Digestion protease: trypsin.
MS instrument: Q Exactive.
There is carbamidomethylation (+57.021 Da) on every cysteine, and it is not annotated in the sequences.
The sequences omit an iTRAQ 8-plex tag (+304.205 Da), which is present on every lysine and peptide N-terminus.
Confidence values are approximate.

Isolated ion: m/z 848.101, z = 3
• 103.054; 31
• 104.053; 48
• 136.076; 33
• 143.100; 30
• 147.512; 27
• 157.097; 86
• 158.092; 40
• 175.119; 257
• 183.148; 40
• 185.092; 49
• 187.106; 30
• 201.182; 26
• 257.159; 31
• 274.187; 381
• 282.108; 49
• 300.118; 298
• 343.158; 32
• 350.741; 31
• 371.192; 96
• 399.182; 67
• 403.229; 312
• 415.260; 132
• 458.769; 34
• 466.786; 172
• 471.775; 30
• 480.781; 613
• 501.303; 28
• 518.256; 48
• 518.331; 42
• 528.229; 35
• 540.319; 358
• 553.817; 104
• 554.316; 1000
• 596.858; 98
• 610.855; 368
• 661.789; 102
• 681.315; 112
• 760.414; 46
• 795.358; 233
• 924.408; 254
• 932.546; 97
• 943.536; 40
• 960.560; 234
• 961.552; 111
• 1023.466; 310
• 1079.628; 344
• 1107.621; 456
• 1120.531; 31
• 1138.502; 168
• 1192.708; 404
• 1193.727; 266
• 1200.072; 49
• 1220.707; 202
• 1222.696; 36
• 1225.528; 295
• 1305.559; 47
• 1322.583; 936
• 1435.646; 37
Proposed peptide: no peptide assigned
Observed mass: 2541.281 Da